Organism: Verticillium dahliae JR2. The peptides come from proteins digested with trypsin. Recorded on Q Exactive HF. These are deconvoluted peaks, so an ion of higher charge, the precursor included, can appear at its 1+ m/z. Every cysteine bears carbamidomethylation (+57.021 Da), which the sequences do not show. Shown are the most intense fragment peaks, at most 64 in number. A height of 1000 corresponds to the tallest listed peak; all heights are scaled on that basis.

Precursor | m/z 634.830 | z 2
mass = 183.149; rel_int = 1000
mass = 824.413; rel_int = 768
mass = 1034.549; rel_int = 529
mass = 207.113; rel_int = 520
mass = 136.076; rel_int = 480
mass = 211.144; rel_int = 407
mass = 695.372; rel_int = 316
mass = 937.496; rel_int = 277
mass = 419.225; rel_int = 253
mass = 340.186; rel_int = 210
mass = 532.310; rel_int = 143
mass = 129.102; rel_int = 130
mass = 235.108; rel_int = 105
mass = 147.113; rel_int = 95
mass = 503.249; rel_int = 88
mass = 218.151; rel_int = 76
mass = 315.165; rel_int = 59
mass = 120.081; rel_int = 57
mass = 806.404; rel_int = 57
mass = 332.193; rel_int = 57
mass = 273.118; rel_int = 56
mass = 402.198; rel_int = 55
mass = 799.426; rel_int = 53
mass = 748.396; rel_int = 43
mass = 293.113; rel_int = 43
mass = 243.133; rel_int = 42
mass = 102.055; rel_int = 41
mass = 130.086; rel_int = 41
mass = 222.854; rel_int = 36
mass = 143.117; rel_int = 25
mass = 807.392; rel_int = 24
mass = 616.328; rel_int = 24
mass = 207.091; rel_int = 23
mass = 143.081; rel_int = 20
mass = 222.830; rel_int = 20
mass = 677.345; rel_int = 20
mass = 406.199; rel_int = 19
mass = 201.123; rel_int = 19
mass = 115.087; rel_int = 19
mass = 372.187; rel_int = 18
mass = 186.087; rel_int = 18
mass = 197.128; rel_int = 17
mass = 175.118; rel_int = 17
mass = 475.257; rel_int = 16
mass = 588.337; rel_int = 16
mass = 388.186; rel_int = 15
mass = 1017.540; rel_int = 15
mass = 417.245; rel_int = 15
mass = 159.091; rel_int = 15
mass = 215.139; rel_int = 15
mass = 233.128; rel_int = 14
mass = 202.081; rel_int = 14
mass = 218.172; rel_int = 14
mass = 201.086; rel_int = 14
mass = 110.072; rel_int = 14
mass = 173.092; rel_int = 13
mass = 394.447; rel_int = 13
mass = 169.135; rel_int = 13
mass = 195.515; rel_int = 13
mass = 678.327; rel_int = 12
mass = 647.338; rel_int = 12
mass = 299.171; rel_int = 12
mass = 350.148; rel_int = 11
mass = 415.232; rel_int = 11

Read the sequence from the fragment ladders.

At charge 2+, a precursor m/z of 634.830 gives a neutral mass of 1267.645 Da.

The y ions, taken from the C-terminus, build up from water plus a proton (19.018):
y1 147.113: +128.095 = K
y2 218.151: +71.038 = A
y3 332.193: +114.042 = N
y4 419.225: +87.032 = S
y5 532.310: +113.085 = L/I
y6 695.372: +163.062 = Y
y7 824.413: +129.041 = E
y8 937.496: +113.083 = L/I
y9 1034.549: +97.053 = P
MH+ minus the last y ion: 234.10 = a gap consistent with A + Y, or F + S, or H + P

Sequence with mass gaps: <234.10>PLEYLSNAK. I and L are not distinguished.

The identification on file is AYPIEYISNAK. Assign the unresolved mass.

AY weighs 234.100, for the gap of 234.10.
Whole peptide: calculated 1267.645 Da, measured 1267.645.

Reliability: 0.99
Assigned peaks:
imm. E: 102.055
y1-H2O: 129.102
y1-NH3: 130.086
imm. Y: 136.076
y1: 147.113
int. PI-CO: 183.149
int. NA: 186.087
y2-NH3: 201.123
int. SN: 202.081
a2: 207.113
int. PI: 211.144
int. IE-CO: 215.139
y2: 218.151
b2: 235.108
int. IE: 243.133
int. SNA: 273.118
int. EY: 293.113
y3-NH3: 315.165
y3: 332.193
int. PIE: 340.186
int. IEY-H2O: 388.186
y4-NH3: 402.198
int. IEY: 406.199
y4: 419.225
int. YPIE: 503.249
y5: 532.310
y6: 695.372
y7-H2O: 806.404
y7-NH3: 807.392
y7: 824.413
y8: 937.496
y9: 1034.549